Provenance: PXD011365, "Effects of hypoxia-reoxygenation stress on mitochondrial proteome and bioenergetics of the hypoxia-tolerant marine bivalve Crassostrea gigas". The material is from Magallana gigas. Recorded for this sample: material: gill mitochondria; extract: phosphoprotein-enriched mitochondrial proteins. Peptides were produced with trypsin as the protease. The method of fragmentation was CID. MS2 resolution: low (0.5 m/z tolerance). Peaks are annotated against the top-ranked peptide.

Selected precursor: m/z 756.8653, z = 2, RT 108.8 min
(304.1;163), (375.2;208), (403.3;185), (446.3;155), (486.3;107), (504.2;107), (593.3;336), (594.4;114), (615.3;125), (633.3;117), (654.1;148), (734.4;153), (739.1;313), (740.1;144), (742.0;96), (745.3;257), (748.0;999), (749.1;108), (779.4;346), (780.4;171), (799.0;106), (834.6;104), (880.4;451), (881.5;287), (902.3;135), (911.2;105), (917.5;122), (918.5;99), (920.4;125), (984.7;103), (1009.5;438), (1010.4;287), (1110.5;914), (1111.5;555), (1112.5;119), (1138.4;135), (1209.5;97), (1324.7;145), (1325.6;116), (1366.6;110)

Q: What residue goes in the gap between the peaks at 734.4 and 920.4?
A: That is a gap of 186.0, so it matches tryptophan (W) (residue mass 186.1).

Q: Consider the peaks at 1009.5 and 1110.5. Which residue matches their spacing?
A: That is a gap of 101.0, so it matches threonine (T) (residue mass 101.0).

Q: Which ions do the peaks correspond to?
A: {"304.1": "b3", "375.2": "y3", "403.3": "b4", "446.3": "y4", "486.3": "b5-H2O", "504.2": "b5", "593.3": "y5", "594.4": "y5 M+1", "615.3": "b6-H2O", "633.3": "b6", "734.4": "b7", "748.0": "parent-H2O++", "779.4": "y6", "780.4": "y6 M+1", "880.4": "y7", "881.5": "y7 M+1", "902.3": "b8-H2O", "920.4": "b8", "1009.5": "y8", "1010.4": "y8 M+1", "1110.5": "y9", "1111.5": "y9 M+1", "1138.4": "b10", "1209.5": "y10", "1324.7": "y11", "1325.6": "y11 M+1", "1366.6": "b12"}

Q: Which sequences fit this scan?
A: TSDVTETWFAEVK (prob. 0.99)

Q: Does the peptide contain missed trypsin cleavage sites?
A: No missed cleavages.